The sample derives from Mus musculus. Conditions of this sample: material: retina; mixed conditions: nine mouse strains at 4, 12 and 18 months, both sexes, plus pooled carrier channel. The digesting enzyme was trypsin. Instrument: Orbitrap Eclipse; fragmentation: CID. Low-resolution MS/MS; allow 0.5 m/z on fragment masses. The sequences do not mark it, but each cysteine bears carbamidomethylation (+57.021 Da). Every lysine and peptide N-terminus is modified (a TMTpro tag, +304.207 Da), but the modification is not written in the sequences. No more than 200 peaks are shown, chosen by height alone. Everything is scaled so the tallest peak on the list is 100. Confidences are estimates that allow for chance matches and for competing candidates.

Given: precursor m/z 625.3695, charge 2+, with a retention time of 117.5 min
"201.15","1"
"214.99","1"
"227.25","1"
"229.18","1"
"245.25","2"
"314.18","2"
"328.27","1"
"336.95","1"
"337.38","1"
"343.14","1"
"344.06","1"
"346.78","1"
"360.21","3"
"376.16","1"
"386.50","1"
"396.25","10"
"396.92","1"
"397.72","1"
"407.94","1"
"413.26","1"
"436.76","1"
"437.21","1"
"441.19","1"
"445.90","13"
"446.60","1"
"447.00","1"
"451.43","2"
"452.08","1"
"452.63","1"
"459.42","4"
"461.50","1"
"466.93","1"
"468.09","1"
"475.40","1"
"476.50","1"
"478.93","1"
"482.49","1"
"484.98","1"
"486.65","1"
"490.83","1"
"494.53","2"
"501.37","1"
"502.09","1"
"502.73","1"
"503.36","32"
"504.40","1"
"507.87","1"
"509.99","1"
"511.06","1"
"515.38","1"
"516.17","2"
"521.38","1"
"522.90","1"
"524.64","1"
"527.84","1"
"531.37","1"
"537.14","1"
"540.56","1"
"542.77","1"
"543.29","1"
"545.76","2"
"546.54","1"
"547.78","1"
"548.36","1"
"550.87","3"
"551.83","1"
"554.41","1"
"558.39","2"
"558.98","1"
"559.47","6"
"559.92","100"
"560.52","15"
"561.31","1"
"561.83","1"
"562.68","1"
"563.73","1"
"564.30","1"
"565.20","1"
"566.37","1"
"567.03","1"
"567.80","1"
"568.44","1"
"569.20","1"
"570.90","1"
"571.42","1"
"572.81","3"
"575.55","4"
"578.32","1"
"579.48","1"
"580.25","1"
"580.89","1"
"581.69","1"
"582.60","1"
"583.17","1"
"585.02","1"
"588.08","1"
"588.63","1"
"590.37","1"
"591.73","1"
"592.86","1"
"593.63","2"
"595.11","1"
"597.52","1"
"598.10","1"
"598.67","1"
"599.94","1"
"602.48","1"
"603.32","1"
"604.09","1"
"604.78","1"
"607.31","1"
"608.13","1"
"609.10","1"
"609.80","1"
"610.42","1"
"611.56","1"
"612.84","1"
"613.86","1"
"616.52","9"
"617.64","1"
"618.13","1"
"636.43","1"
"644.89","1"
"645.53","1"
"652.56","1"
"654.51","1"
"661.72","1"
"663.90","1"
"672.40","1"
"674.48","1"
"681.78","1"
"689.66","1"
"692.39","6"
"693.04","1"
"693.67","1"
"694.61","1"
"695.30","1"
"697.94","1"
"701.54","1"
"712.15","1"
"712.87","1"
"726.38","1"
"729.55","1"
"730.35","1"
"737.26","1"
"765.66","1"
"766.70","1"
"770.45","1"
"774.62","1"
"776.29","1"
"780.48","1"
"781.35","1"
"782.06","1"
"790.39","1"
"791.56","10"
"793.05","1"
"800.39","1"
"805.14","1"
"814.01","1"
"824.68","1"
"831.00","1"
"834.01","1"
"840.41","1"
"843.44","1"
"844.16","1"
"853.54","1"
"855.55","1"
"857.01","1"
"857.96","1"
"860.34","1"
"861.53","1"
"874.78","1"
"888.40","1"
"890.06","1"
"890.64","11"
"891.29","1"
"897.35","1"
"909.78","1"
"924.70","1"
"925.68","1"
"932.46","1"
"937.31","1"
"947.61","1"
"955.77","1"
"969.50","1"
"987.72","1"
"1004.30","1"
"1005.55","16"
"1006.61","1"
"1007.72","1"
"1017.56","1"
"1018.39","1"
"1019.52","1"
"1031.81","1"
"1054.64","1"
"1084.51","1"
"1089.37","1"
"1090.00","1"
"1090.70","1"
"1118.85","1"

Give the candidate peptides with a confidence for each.
GSGSVVVDLL
Est. probability: 0.99

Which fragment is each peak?
1005.55 is b8 | 890.64 is b7 | 791.56 is b6 | 616.52 is precursor-H2O²⁺ | 692.39 is b5 | 575.55 is b4-H2O | 459.42 is y4 | 360.21 is y3 | 558.39 is y5 | 1006.61 is b8 M+1

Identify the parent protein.
Isoform B of Reticulon-4 (Rtn4, Q99P72-5), residues 164 to 173.

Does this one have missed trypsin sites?
The peptide contains none.